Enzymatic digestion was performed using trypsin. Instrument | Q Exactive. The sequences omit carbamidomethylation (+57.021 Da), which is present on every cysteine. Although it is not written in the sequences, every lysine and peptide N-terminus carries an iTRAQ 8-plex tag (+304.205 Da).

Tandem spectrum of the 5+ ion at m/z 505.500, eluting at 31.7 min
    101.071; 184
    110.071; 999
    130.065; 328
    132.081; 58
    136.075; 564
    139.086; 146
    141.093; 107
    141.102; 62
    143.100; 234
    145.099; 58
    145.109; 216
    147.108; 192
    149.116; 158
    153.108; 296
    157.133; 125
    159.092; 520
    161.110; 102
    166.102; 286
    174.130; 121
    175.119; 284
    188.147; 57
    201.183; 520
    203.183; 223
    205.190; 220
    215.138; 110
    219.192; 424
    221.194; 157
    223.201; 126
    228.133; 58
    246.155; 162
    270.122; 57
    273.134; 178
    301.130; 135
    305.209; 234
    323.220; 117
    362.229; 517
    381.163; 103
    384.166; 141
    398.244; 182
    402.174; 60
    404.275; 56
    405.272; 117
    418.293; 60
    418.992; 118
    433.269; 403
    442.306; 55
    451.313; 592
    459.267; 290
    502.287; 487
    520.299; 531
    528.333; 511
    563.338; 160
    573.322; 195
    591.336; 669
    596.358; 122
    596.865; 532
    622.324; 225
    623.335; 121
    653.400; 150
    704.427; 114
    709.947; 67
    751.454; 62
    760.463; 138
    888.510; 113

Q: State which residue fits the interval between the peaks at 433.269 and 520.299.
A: The distance between the peaks is 87.030, which fits the residue mass of serine (S), 87.032.

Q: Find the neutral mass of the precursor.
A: Subtract 1.00728 from the m/z and multiply the result by 5: 2522.464 Da.

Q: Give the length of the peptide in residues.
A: Length: 15 residues.

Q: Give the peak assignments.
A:
451.31 y(1)+
442.31 y(2)++
528.33 y(4)++
596.87 y(5)++
398.24 y(5)+++
653.40 y(6)++
709.95 y(7)++
760.46 y(8)++
362.23 b(1)+
433.27 b(2)+
520.30 b(3)+
591.34 b(4)+
704.43 b(5)+
751.45 y(8)-H2O++
502.29 b(3)-H2O+
573.32 b(4)-H2O+
405.27 a(2)+
563.34 a(4)+
215.14 internal-TL
228.13 internal-IN
384.17 internal-NWT-H2O
402.17 internal-NWT
110.07 immonium H
159.09 immonium W
305.21 tag ion

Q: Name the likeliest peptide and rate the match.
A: GASAINWTLIHGDKK [almost certain]

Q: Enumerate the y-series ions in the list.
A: y1, y2, y4, y5, y6, y7 and y8.

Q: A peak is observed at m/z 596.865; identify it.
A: Ion: y(5)++. m/z: 596.865. Corresponds to the last 5 residues (HGDKK), charge 2+.

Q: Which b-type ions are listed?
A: b1, b2, b3, b4 and b5.